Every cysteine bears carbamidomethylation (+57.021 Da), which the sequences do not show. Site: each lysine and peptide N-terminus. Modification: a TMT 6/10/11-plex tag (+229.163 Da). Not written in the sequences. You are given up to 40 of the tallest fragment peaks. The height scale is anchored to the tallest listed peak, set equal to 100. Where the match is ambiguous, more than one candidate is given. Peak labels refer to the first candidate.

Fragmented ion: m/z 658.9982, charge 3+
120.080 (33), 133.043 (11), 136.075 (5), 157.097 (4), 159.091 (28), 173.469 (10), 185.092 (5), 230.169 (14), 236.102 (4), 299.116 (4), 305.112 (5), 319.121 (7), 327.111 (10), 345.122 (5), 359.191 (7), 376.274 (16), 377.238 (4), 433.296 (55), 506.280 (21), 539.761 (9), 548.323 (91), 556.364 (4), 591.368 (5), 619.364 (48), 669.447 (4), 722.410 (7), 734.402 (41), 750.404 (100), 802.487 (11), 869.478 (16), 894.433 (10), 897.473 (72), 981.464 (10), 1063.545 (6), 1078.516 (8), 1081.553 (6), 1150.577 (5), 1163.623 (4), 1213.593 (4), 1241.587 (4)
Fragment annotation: 376.274: y1 +K | 433.296: y2 +G | 548.323: y3 +N(+0.98) | 734.402: y4 +W | 894.433: y5 +C | 981.464: y6 +S | 1078.516: y7 +P | 539.761: y7^2+ | 377.238: b1 +F | 506.280: b2 +E | 619.364: b3 +L | 750.404: b4 +M | 897.473: b5 +F | 1081.553: b7 +PS | 1241.587: b8 +C | 359.191: y4-NH3^2+ | 1063.545: b7-H2O | 591.368: a3 | 722.410: a4 | 869.478: a5 | 1213.593: a8 | 157.097: internal PS-CO | 185.092: internal PS | 327.111: internal PSC-H2O | 345.122: internal PSC | 120.080: F immonium | 133.043: C(cam) immonium | 159.091: W immonium | 230.169: whole tag
First choice: FELMFPSCWN(+0.98)GK
Confidence: 99%
Close rivals: nothing close
PTMs: deamidation on N10; Formula: C86[13C]8H137N17[15N]2O23S2; Error: -2.9 ppm; Explained intensity: 91%; Backbone bonds with an ion: 11 of 11; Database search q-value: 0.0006; From protein: DUF1996 domain-containing protein (CTHT_0065220, G0SG66); Species: Chaetomium thermophilum; Neutral mass: 1973.973 Da

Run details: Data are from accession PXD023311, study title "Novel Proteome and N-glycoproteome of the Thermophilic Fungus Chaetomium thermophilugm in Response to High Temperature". Sampled organism(s): Thermochaetoides thermophila. Conditions of this sample: strain: CGMCC 3.17990; material: mycelium; medium: CCM medium; time: 3 days growth; temperature: 30, 50 and 55 °C mixed in one TMT set; fraction: 15. Enzymatic digestion was performed using trypsin. MS2 spectra: HCD, acquired on Q Exactive Plus.